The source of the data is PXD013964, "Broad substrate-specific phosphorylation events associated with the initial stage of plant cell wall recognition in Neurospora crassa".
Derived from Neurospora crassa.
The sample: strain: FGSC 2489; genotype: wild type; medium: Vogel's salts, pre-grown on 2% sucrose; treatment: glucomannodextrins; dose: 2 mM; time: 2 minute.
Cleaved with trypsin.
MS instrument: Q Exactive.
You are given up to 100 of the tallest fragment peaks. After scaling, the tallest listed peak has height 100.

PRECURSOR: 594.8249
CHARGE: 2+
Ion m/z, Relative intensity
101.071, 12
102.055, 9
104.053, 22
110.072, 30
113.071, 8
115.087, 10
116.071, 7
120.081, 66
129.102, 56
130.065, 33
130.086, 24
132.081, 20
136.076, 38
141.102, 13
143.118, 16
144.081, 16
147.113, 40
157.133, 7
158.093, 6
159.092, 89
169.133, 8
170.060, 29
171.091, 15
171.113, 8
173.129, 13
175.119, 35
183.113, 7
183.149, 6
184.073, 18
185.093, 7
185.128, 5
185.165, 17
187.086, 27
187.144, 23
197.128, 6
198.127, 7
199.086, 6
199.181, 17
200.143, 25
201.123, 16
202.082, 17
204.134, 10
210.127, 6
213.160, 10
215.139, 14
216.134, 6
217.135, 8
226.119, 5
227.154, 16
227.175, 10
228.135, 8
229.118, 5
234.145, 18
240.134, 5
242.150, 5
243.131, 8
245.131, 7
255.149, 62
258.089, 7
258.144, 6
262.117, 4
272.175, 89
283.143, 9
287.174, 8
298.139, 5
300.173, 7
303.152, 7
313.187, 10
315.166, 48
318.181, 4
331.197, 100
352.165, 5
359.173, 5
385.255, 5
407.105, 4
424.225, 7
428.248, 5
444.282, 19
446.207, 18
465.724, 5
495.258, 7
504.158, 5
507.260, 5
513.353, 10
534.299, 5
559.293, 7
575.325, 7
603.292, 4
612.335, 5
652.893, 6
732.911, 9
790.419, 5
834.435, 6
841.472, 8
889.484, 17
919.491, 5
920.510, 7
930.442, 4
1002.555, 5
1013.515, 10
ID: WISNLMLPSK [0.99]
Elemental formula: C55H89N13O14S | Calculated mass: 1187.6373 Da | Matched intensity: 38% | Bonds covered: 7 of 9 | From protein: Transcription elongation factor spt-6 (spt-6, Q8NIV6) | Protein positions: 295-304 | Precursor neutral mass: 1187.635 Da
Ion assignments:
mz,ion
104.053,immonium M
129.102,y1-H2O
130.086,y1-NH3
147.113,y1
159.092,immonium W
216.134,y2-H2O
234.145,y2
272.175,a2
300.173,b2
313.187,y3-H2O
315.166,internal-ISN
331.197,y3
359.173,internal-NLM
428.248,internal-ISNL
444.282,y4
446.207,internal-SNLM
575.325,y5
889.484,y8
1002.555,y9